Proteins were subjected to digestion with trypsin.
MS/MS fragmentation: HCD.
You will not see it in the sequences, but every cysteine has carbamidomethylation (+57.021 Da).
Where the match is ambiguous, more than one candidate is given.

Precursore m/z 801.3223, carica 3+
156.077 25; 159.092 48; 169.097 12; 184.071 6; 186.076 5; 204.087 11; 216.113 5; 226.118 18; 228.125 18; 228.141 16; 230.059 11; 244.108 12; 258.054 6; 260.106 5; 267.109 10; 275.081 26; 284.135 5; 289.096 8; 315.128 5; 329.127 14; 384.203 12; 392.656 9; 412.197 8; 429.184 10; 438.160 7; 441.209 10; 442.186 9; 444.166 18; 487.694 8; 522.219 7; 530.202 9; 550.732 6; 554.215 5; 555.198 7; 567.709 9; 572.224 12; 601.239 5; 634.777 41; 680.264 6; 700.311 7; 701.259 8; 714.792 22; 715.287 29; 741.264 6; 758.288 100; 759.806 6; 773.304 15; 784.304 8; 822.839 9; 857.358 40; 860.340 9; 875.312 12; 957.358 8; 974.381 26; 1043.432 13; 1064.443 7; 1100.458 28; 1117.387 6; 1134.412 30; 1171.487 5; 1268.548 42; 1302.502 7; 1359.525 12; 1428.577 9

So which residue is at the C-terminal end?
Histidine [H].

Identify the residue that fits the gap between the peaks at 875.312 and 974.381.
The two peaks differ by 99.069; this matches valine (V), residue mass 99.068.

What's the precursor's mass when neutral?
2400.945 Da, obtained as 3 × (m/z − 1.00728).

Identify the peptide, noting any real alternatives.
CNPGTGQCVCPAGWVGEQCQH
Reliability: 99%
Other candidates: none found

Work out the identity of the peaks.
y1 at 156.077 | y2 at 284.135 | y3 at 444.166 | y4 at 572.224 | y6 at 758.288 | y7 at 857.358 | y7 2+ at 429.184 | y8 at 1043.432 | y8 2+ at 522.219 | y9 at 1100.458 | y9 2+ at 550.732 | y10 at 1171.487 | y11 at 1268.548 | y11 2+ at 634.777 | y12 at 1428.577 | y12 2+ at 714.792 | y19 2+ at 1064.443 | b2 at 275.081 | b5 at 530.202 | b7 at 715.287 | b8 at 875.312 | b9 at 974.381 | b10 at 1134.412 | b12 at 1302.502 | b13 at 1359.525 | y2-NH3 at 267.109 | y4-H2O at 554.215 | y4-NH3 at 555.198 | y6-NH3 at 741.264 | b2-NH3 at 258.054 | b9-NH3 at 957.358 | b10-NH3 at 1117.387 | PA internal at 169.097 | GW-CO internal at 216.113 | PAG internal at 226.118 | GW internal at 244.108 | CV internal at 260.106 | QC internal at 289.096 | GEQ internal at 315.128 | CPA internal at 329.127 | PAGW internal at 412.197 | PGTGQ internal at 441.209 | PGTGQC internal at 601.239 | imm W at 159.092